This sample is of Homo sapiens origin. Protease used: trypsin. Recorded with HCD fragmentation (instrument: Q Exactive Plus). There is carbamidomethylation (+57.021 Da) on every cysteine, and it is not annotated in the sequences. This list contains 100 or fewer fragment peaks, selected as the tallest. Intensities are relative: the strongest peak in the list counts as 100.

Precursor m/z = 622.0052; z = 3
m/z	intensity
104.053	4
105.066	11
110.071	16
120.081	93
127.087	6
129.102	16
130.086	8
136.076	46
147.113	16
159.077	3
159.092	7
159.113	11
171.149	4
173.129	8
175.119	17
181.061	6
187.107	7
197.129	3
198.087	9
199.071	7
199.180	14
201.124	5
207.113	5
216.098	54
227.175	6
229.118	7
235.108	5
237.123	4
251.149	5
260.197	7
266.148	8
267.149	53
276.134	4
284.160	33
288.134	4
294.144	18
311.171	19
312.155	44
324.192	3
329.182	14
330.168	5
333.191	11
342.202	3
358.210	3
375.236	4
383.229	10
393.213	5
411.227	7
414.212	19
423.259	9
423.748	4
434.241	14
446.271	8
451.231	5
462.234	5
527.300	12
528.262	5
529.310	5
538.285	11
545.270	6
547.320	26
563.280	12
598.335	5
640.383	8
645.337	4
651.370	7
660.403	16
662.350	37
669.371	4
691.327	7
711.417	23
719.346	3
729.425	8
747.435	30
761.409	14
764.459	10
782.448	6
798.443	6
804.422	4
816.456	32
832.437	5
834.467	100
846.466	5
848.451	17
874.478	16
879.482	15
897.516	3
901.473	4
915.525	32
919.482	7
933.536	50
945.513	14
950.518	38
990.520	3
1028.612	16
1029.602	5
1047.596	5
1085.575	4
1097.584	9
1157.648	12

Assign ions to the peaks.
{"y1": 147.113, "y2": 333.191, "y3": 434.241, "y4": 563.280, "y5": 662.350, "y6": 761.409, "y7": 848.451, "y8": 919.482, "y9": 990.520, "y12++": 669.371, "b3": 414.212, "b4": 527.300, "b5": 640.383, "b6": 711.417, "b7": 874.478, "b8": 945.513, "b12++": 651.370, "y1-H2O": 129.102, "y1-NH3": 130.086, "y4-H2O": 545.270, "y8-H2O": 901.473, "b10-H2O": 1085.575, "int(VET-H2O)": 312.155, "int(AASV)": 329.182, "int(VET)": 330.168, "imm(H)": 110.071, "imm(Y)": 136.076, "imm(W)": 159.092}

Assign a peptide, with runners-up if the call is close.
YIHILAYAASVVETWK
Confidence: 99%
Likely co-fragmented peptide: FFADLLDYIK/2 at m/z 622.83, with y2 260.197, y3 423.259, y4 538.285, y6 764.459, y7 879.482, y8 950.518, y9 1097.584